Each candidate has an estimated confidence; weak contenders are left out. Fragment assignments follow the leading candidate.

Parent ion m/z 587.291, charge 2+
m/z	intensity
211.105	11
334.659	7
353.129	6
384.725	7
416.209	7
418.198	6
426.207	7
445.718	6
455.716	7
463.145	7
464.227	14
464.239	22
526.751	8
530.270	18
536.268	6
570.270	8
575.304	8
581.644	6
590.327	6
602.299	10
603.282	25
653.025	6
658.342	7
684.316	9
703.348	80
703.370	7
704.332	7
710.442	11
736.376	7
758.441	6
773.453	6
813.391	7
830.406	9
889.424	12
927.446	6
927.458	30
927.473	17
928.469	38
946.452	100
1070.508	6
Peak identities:
mz,ion
946.452,y_8
703.348,y_6
530.270,y_9^2
889.424,y_7
211.105,b_2-17
602.299,y_5
Candidate sequences: {"NLGWTNQANR": "99%"}
Theoretical neutral mass: 1172.5687 Da | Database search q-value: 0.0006 | Protein match: Tetratricopeptide repeat protein (NEF87_004034, A0ABY6HYW2) | Taxon: Candidatus Lokiarchaeum | Measured neutral mass: 1172.567 Da

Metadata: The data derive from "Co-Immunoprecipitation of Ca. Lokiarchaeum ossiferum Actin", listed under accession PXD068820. Biological source: Candidatus Lokiarchaeum ossiferum. The sample: material: formaldehyde-crosslinked cell lysate; treatment: anti-Lokiactin antibody pull-down; extract: immunoprecipitation, on-bead digest. The sample was digested using trypsin. Spectra were acquired on timsTOF HT.